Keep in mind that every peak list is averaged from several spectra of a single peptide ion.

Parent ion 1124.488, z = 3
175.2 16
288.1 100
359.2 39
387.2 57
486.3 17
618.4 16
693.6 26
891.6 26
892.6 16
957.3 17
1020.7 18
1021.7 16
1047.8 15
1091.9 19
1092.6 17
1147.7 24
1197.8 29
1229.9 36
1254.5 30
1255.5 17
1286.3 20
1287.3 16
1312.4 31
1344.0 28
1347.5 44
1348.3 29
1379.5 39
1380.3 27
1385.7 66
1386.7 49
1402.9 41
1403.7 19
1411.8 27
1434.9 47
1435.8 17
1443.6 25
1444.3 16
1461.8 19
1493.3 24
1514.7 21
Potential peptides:
  DGDVVQADIM[Oxidation]Q[Deamidated]SNSGHWEPMHESWGSIWR (favoured, 65%)
  DGDVVQADIM[Oxidation]QSN[Deamidated]SGHWEPMHESWGSIWR (outside chance, 25%)
Ion assignments, assuming the first:
175.2 16 <y1>
288.1 100 <b3>
359.2 39 <a4>
387.2 57 <b4>
486.3 17 <b5>
618.4 16 <y5>
693.6 26 <y11^2+ or y17-H2O^3+>
891.6 26 <y7>
892.6 16 <y7 isotope>
957.3 17 <unassigned>
1020.7 18 <y8>
1021.7 16 <unassigned>
1047.8 15 <unassigned>
1091.9 19 <y18^2+>
1092.6 17 <unassigned>
1147.7 24 <y19-H2O^2+>
1197.8 29 <unassigned>
1229.9 36 <y20^2+>
1254.5 30 <unassigned>
1255.5 17 <unassigned>
1286.3 20 <unassigned>
1287.3 16 <unassigned>
1312.4 31 <unassigned>
1344.0 28 <y22^2+>
1347.5 44 <unassigned>
1348.3 29 <unassigned>
1379.5 39 <y23^2+>
1380.3 27 <unassigned>
1385.7 66 <y11>
1386.7 49 <y11 isotope>
1402.9 41 <unassigned>
1403.7 19 <unassigned>
1411.8 27 <unassigned>
1434.9 47 <y24-H2O^2+>
1435.8 17 <unassigned>
1443.6 25 <y24^2+>
1444.3 16 <unassigned>
1461.8 19 <unassigned>
1493.3 24 <y25^2+>
1514.7 21 <y12>

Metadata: The analysed material came from Zea mays. Ion dissociation was performed by HCD. Low-resolution MS/MS; allow 0.5 m/z on fragment masses.